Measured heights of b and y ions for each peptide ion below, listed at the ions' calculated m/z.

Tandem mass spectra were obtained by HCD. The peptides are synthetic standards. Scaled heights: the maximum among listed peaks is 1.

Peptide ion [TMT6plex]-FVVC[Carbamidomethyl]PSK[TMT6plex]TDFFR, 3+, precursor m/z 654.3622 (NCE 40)
1584.841 <0.03>[y11] 1485.772 <0.07>[y10] 1386.704 <0.16>[y9] 1226.673 <0.29>[y8] 1129.620 <0.04>[y7]
1042.588 <0.03>[y6] 919.491 <0.07>[b6] 893.984 <0.08>[b11(2+)] 820.450 <0.06>[b10(2+)] 792.924 <0.15>[y11(2+)]
746.915 <0.57>[b9(2+)] 743.390 <0.15>[y10(2+)] 735.406 <0.28>[b4] 693.856 <0.18>[y9(2+)] 689.402 <0.03>[b8(2+)]
685.330 <0.12>[y5] 638.878 <0.06>[b7(2+)] 613.840 <0.20>[y8(2+)] 584.283 <0.08>[y4] 575.375 <0.60>[b3]
476.307 <0.77>[b2] 469.256 <1.00>[y3] 377.239 <0.69>[b1] 322.187 <0.11>[y2] 175.119 <0.56>[y1]

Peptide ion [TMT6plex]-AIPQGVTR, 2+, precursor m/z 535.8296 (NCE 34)
896.540 <0.15>[b7] 795.493 <0.25>[b6] 770.452 <0.27>[y7] 696.424 <0.35>[b5] 657.368 <1.00>[y6]
639.403 <0.17>[b4] 432.257 <0.05>[y4] 414.291 <0.90>[b2] 329.188 <0.02>[y6(2+)] 301.207 <0.61>[b1]
175.119 <0.62>[y1]

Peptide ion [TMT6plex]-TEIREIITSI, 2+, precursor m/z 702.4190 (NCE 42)
1084.656 <0.05>[b7] 1073.620 <0.10>[y9] 971.572 <0.12>[b6] 944.578 <0.43>[y8] 858.488 <0.13>[b5]
831.493 <0.30>[y7] 729.446 <0.05>[b4] 636.872 <0.28>[b9(2+)] 593.356 <0.23>[b8(2+)] 573.345 <0.52>[b3]
546.350 <0.03>[y5] 542.832 <0.30>[b7(2+)] 486.290 <0.48>[b6(2+)] 472.792 <0.25>[y8(2+)] 460.260 <1.00>[b2]
433.266 <0.03>[y4] 429.748 <0.88>[b5(2+)] 416.250 <0.20>[y7(2+)] 331.218 <0.27>[b1] 320.182 <0.10>[y3]
219.134 <0.60>[y2] 132.102 <0.27>[y1]

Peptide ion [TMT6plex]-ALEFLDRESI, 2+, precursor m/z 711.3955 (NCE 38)
1121.584 <0.18>[y9] 1008.500 <0.18>[y8] 918.513 <0.45>[b6] 879.457 <0.22>[y7] 803.486 <0.25>[b5]
732.389 <0.08>[y6] 690.402 <0.68>[b4] 645.848 <0.16>[b9(2+)] 619.305 <0.10>[y5] 602.332 <0.14>[b8(2+)]
543.334 <0.85>[b3] 537.811 <0.38>[b7(2+)] 504.278 <1.00>[y4] 414.291 <0.44>[b2] 348.177 <0.02>[y3]
301.207 <0.94>[b1] 219.134 <0.30>[y2] 132.102 <0.15>[y1]

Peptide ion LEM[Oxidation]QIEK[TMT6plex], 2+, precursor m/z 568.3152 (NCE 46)
746.461 <0.10>[y4] 618.402 <0.39>[y3] 505.318 <1.00>[y2] 390.169 <0.09>[b3] 376.276 <0.71>[y1]
243.134 <0.26>[b2]

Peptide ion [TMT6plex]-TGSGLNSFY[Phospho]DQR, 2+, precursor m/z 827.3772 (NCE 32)
1479.635 <0.03>[b11] 1351.577 <0.18>[b10] 1323.536 <0.03>[y11] 1266.515 <0.01>[y10] 1236.550 <0.02>[b9]
1179.483 <0.02>[y9] 1122.462 <0.01>[y8] 1009.378 <0.02>[y7] 993.520 <0.04>[b8] 895.335 <0.03>[y6]
846.452 <0.04>[b7] 808.303 <0.01>[y5] 759.420 <0.08>[b6] 661.234 <0.01>[y4] 645.377 <0.06>[b5]
532.293 <0.04>[b4] 475.271 <0.05>[b3] 418.204 <0.01>[y3] 388.239 <0.05>[b2] 331.218 <0.09>[b1]
303.178 <1.00>[y2] 175.119 <0.12>[y1]